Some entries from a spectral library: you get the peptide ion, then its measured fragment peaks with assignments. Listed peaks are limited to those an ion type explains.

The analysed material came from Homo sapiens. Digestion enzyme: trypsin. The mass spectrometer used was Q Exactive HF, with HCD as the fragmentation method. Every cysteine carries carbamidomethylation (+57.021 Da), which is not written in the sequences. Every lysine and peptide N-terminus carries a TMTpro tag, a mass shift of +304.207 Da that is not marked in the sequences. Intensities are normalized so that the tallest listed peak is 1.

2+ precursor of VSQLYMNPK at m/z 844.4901
136.076 (0.03) (Imm-Y),
216.098 (0.02) (SQ internal),
305.215 (0.20) (whole tag),
329.183 (0.03) (SQL internal),
376.288 (0.18) (a1),
404.283 (0.40) (b1),
451.320 (0.16) (y1),
491.315 (0.13) (b2),
548.374 (1.00) (y2),
591.380 (0.05) (a3),
601.363 (0.05) (b3-H2O),
619.374 (0.27) (b3),
644.407 (0.02) (y3-H2O),
645.391 (0.03) (y3-NH3),
662.417 (0.20) (y3),
704.464 (0.08) (a4),
732.459 (0.31) (b4),
793.458 (0.14) (y4),
835.482 (0.02) (prec-H2O^2+),
835.978 (0.06) (prec-NH3^2+),
867.528 (0.06) (a5),
895.523 (0.31) (b5),
956.521 (0.13) (y5),
998.570 (0.02) (a6),
1026.563 (0.17) (b6),
1069.604 (0.04) (y6),
1112.611 (0.05) (a7),
1123.582 (0.02) (b7-NH3),
1140.607 (0.27) (b7),
1284.698 (0.08) (y8)
Certainty: firm, 99%

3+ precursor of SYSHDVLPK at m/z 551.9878
110.072 (0.49) (Imm-H),
136.076 (0.03) (Imm-Y),
225.099 (0.01) (SH internal),
253.093 (0.06) (HD internal),
274.690 (0.06) (y2^2+),
305.215 (0.12) (whole tag),
340.126 (0.03) (SHD internal),
381.199 (0.04) (b4-H2O^2+),
390.204 (0.12) (b4^2+),
392.247 (0.03) (b1),
438.714 (0.02) (b5-H2O^2+),
447.718 (1.00) (b5^2+),
451.321 (0.22) (y1),
497.252 (0.08) (b6^2+),
527.317 (0.02) (a2),
548.374 (0.65) (y2),
555.311 (0.06) (b2),
614.348 (0.02) (a3),
624.332 (0.05) (b3-H2O),
642.343 (0.22) (b3),
661.458 (0.05) (y3),
894.426 (0.05) (b5),
993.496 (0.02) (b6)
Certainty: firm, 99%

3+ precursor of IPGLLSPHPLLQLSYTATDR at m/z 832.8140
110.072 (0.29) (Imm-H),
136.076 (0.05) (Imm-Y),
175.119 (0.31) (y1),
183.150 (0.12) (PL-CO internal),
207.124 (0.32) (PH-CO internal),
211.144 (0.15) (PL internal),
235.119 (0.29) (PH internal),
268.166 (0.08) (PGL internal),
305.215 (0.13) (whole tag),
322.152 (0.06) (SPH internal),
324.229 (0.04) (PLL internal),
390.304 (0.20) (a1),
418.299 (1.00) (b1),
452.288 (0.05) (PLLQ internal),
468.284 (0.06) (PGLLS internal),
560.347 (0.22) (b8^2+),
563.282 (0.06) (y5),
572.373 (0.19) (b3),
608.874 (0.04) (b9^2+),
657.463 (0.04) (a4),
665.416 (0.07) (b10^2+),
685.458 (0.40) (b4),
689.374 (0.05) (y12^2+),
721.959 (0.05) (b11^2+),
726.340 (0.06) (y6),
785.989 (0.05) (b12^2+),
798.542 (0.17) (b5),
813.374 (0.23) (y7),
867.565 (0.19) (b6-H2O),
885.575 (0.36) (b6),
926.459 (0.19) (y8),
1037.498 (0.04) (y9-NH3),
1040.068 (0.12) (y19^2+),
1040.570 (0.18) (y19^2+ isotope),
1054.518 (0.20) (y9),
1119.692 (0.06) (b8),
1167.606 (0.22) (y10),
1280.684 (0.10) (y11),
1360.719 (0.04) (y12-NH3),
1377.740 (0.94) (y12),
1514.794 (0.07) (y13),
1611.855 (0.09) (y14),
1698.897 (0.05) (y15)
Certainty: firm, 99%

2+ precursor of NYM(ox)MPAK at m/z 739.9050
305.215 (0.22) (whole tag),
391.263 (0.09) (a1),
419.258 (0.39) (b1),
451.320 (0.41) (y1),
522.358 (0.06) (y2),
554.327 (0.37) (a2),
582.321 (0.27) (b2),
619.411 (1.00) (y3),
665.359 (0.30) (b3-CH4SO),
707.905 (0.96) (prec-CH4SO^2+),
729.357 (0.18) (b3),
731.389 (0.03) (prec-NH3^2+),
750.452 (0.23) (y4),
796.400 (0.36) (b4-CH4SO),
832.402 (0.06) (a4),
833.486 (0.12) (y5-CH4SO),
860.398 (0.15) (b4),
897.482 (0.03) (y5),
964.488 (0.07) (b6-CH4SO),
996.553 (0.09) (y6-CH4SO),
1028.492 (0.04) (b6),
1060.556 (0.04) (y6)
Certainty: firm, 99%

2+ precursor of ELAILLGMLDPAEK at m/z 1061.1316
305.214 (0.10) (whole tag),
434.257 (0.42) (b1),
451.321 (0.28) (y1),
519.346 (0.07) (a2),
547.342 (0.29) (b2),
580.360 (0.08) (y2),
618.380 (0.67) (b3),
731.464 (0.60) (b4),
748.453 (1.00) (y4),
844.549 (0.32) (b5),
863.477 (0.08) (y5),
957.630 (0.14) (b6),
1014.654 (0.14) (b7)
Certainty: firm, 99%

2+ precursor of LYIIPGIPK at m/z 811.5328
268.166 (0.02) (IPG internal),
277.155 (0.02) (YI internal),
305.215 (0.14) (whole tag),
365.218 (0.01) (PGIP internal),
390.304 (0.11) (a1),
418.299 (0.34) (b1),
451.321 (0.09) (y1),
548.374 (1.00) (y2),
553.366 (0.05) (a2),
581.363 (0.41) (b2),
661.459 (0.03) (y3),
694.447 (0.56) (b3),
718.480 (0.04) (y4),
807.532 (0.44) (b4),
815.533 (0.55) (y5),
928.619 (0.05) (y6),
961.608 (0.06) (b6),
1046.695 (0.01) (a7),
1074.691 (0.06) (b7)
Certainty: firm, 99%